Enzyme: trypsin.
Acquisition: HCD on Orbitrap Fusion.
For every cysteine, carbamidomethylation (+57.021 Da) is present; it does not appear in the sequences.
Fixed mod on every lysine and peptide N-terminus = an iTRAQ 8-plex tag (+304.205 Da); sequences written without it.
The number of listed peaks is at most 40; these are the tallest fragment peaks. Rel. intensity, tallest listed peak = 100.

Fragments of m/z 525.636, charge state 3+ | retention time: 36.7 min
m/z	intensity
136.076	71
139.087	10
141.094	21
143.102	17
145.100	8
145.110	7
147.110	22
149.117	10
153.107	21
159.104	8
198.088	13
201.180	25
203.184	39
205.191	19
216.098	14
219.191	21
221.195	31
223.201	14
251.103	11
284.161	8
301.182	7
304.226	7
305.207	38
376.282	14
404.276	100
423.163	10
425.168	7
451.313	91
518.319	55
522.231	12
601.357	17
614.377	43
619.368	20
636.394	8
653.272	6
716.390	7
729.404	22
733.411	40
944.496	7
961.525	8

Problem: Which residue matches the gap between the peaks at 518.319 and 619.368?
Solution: The gap equals 101.049 and corresponds to threonine (T), which has a residue mass of 101.048.

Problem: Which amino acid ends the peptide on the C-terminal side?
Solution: Lysine, K.

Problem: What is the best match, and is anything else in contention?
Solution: VNTNLDYK (prob. 99%)

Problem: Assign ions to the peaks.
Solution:
ion	m/z
b1	404.276
y1	451.313
imm Y	136.076
b2	518.319
y2	614.377
b4	733.411
y3	729.404
b3	619.368
b3-H2O	601.357
int(NT)	216.098
a1	376.282
int(NT-H2O)	198.088
b6	961.525
b4-NH3	716.390
b6-NH3	944.496

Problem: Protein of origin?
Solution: Nebulin isoform 3 (A0A481BBQ7), residues 5514 to 5521 (not unique: other genes encoding it, 83).

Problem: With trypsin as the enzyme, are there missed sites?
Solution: Missed cleavages: none.